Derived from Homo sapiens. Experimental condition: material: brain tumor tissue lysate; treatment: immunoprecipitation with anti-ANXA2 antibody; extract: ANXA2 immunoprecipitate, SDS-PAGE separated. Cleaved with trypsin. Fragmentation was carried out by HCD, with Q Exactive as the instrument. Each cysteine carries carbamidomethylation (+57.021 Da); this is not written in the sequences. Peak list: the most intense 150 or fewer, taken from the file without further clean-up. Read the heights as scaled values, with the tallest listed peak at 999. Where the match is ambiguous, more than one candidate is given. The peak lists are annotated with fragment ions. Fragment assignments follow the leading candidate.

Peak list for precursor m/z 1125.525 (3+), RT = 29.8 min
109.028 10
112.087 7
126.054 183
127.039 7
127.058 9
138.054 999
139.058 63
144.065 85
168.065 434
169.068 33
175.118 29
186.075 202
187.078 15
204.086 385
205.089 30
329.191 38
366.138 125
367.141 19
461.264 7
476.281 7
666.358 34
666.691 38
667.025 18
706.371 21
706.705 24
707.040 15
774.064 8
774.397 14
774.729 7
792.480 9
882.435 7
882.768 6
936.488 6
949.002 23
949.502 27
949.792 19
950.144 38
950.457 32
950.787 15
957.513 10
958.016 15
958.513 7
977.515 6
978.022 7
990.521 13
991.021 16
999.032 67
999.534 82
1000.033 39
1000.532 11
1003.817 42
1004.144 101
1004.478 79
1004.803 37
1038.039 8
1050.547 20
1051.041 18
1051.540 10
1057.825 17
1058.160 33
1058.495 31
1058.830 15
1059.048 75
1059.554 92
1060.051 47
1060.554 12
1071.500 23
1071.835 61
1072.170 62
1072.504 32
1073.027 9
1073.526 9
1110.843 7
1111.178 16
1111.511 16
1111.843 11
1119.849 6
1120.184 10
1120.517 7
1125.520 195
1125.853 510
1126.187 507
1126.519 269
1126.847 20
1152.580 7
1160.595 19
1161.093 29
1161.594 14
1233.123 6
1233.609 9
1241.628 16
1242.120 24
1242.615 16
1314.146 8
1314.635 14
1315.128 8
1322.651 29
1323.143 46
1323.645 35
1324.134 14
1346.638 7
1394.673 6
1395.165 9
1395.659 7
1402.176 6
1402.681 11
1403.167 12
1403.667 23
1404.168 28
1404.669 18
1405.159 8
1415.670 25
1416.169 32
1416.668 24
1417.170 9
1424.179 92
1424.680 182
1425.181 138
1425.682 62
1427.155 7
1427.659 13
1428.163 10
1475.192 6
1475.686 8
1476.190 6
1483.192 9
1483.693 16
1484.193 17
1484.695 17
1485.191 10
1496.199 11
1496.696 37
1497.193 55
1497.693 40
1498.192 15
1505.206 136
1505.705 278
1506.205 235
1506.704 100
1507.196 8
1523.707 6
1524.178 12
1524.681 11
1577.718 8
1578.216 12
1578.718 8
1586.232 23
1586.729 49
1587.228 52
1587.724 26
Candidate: unidentified